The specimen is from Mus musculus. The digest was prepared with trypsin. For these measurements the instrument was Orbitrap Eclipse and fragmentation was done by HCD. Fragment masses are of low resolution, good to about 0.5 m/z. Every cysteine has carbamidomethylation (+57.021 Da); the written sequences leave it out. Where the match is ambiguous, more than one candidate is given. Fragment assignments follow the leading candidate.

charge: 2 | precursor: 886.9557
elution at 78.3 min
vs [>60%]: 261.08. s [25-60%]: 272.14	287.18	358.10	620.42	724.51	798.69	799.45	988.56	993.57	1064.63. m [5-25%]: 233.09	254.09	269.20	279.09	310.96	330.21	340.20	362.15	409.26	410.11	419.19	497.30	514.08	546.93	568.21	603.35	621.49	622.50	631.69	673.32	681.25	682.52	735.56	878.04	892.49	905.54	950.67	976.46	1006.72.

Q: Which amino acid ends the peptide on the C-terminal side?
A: M = methionine.

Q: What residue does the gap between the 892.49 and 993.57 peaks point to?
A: For a gap of 101.08, the match is threonine (T), with residue mass 101.05.

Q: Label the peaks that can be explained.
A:
- 279.09: y2
- 410.11: y3
- 568.21: y5
- 681.25: y6
- 287.18: b4
- 358.10: b5
- 724.51: b8
- 892.49: b10
- 993.57: b11
- 497.30: b11++
- 546.93: b12++
- 682.52: b15++
- 261.08: y2-H2O
- 269.20: b4-H2O
- 340.20: b5-H2O
- 976.46: b11-NH3
- 330.21: a5
- 603.35: y11++ or b13++
- 878.04: prec-H2O++

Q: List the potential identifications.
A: AASGAPLRPATVLGTMEM
Conf.: 0.99

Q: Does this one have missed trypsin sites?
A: No missed cleavages.